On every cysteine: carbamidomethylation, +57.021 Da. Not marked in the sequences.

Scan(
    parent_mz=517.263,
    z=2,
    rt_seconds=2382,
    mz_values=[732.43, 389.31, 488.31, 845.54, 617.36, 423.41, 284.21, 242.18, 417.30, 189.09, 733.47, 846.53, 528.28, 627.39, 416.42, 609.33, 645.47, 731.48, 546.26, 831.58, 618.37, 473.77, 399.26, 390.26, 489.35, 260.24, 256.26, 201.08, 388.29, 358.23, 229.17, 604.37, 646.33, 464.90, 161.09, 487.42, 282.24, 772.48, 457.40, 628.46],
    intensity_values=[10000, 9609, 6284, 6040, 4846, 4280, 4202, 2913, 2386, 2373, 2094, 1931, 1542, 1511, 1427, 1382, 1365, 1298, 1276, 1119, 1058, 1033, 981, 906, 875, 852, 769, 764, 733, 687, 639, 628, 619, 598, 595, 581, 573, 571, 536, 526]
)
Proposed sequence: STLDEVFGR[+10.0083]
Estimated confidence: 0.99
Matched intensity: 85%; Bonds covered: 7 of 8; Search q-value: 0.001; Species: Saccharomyces cerevisiae
Annotation: a2 (161.09), b2 (189.09), y2 (242.18), b3-H2O (284.21), y3 (389.31), y3 isotope (390.26), b4-H2O (399.26), b4 (417.30), y7^2+ (423.41), y8-H2O^2+ (464.90), y8^2+ (473.77), y4 (488.31), y4 isotope (489.35), b5-H2O (528.28), b5 (546.26), y5 (617.36), y5 isotope (618.37), b6-H2O (627.39), b6-H2O isotope (628.46), b6 (645.47), b6 isotope (646.33), y6 (732.43), y6 isotope (733.47), y7 (845.54), y7 isotope (846.53)

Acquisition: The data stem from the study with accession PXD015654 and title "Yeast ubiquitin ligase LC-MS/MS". Sample organism: Saccharomyces cerevisiae. Sample conditions: material: cells; medium: synthetic complete medium (SILAC light/heavy); time: early logarithmic phase. Digestion protease: trypsin. Instrument: LTQ Orbitrap Velos (fragmentation by CID). Low-resolution MS/MS; allow 0.5 m/z on fragment masses.